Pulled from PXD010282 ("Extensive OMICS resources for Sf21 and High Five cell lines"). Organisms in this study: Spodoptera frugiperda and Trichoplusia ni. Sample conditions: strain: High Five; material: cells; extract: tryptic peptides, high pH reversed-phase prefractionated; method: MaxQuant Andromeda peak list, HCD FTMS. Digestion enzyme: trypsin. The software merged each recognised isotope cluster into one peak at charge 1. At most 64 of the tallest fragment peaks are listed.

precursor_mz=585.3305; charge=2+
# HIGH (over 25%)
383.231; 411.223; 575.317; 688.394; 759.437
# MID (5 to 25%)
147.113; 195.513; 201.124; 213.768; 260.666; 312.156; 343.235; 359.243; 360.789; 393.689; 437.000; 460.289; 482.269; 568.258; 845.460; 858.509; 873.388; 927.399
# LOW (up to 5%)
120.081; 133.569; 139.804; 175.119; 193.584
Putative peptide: [Gln->pyro-Glu]-QSLVAIDTALR
ID confidence: 99%
Runners-up: none close
Modifications: cyclisation to pyroglutamate on the N-terminus
Elemental formula: C51H88N14O17
Calculated mass: 1168.6452 Da
Explained intensity: 73%
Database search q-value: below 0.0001
Protein's organism: Trichoplusia ni
Residues the ladder does not order: Q1-L3, A9-L10
Explained peaks:
175.119,y1
201.124,int(SL)
312.156,b3
359.243,y3
383.231,a4
411.223,b4
460.289,y4
482.269,b5
575.317,y5
688.394,y6
759.437,y7
858.509,y8